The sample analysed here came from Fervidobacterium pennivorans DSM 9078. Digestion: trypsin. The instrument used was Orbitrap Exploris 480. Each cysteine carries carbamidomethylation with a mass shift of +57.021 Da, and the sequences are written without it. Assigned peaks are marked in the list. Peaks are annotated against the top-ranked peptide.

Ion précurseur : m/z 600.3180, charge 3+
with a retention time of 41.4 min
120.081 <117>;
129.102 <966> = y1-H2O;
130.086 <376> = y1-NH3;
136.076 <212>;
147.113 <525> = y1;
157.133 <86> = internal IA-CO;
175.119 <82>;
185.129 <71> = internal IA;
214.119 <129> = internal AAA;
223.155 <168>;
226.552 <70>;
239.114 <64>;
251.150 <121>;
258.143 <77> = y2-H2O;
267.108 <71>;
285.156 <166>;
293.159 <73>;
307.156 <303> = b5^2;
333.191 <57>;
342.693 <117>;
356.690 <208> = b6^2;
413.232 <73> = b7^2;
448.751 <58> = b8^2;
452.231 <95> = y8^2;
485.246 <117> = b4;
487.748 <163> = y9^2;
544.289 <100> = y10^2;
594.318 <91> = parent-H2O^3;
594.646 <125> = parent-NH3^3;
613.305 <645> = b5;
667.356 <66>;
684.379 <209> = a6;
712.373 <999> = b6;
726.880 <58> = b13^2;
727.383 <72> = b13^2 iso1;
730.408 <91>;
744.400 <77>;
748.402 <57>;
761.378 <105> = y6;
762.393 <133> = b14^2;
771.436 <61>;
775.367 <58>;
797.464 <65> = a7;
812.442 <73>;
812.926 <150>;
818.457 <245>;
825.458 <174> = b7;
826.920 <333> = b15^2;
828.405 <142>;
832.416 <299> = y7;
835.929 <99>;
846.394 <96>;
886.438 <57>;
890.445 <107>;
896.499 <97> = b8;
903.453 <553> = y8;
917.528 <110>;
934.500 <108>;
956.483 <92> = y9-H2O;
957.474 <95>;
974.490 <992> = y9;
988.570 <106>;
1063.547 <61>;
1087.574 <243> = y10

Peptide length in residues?
Peptide length = 16 residues.

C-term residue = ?
Lysine, written K.

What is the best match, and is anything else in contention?
QRAEQVIAAAEREAEK
Estimated probability: 99%

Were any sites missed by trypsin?
Yes; the enzyme missed 2, after R2 and R12.